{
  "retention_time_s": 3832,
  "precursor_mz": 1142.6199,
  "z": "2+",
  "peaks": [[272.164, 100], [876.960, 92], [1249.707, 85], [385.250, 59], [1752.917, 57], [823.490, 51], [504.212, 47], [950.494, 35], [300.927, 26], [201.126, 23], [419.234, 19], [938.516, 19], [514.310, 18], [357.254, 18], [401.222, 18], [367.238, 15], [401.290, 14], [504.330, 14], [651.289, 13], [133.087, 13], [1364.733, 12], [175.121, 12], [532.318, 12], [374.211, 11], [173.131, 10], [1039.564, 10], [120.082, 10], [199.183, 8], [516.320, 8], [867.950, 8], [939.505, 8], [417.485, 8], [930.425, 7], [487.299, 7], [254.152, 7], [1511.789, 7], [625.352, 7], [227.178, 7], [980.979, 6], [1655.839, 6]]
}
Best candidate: SIALFPGSFDPLTN(+0.98)GHLDIIR, confident
Modifications: deamidation on N14
Bond coverage: 14 of 20
Organism: Leuconostoc gasicomitatum
Stretches of unproven order: S1-I2, P6-S8, P11-L12, G15-H16
Fragment assignments: imm. F at 120.082, a2 at 173.131, y1 at 175.121, internal II-CO at 199.183, b2 at 201.126, internal II at 227.178, b3-H2O at 254.152, b3 at 272.164, a4 at 357.254, b4-H2O at 367.238, b4 at 385.250, y3 at 401.290, internal PGSFD at 504.212, b5-H2O at 514.310, y4 at 516.320, b5 at 532.318, y11++ at 625.352, y7 at 823.490, y16-H2O++ at 867.950, y16++ at 876.960, y8 at 938.516, y17++ at 950.494, y9 at 1039.564, y11 at 1249.707, y12 at 1364.733, y13 at 1511.789, b16 at 1655.839, y16 at 1752.917

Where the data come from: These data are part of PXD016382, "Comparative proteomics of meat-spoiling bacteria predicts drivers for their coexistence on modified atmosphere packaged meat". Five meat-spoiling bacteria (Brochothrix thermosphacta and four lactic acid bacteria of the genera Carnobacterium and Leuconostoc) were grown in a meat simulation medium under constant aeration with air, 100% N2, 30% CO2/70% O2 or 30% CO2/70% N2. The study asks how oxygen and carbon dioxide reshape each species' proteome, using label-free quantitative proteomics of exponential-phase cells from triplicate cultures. Sample conditions: material: bacterial cells; medium: meat simulation medium; time: exponential growth phase. For digestion, trypsin was used. Mass spectrometer: Q Exactive HF-X. Fragmentation method: HCD.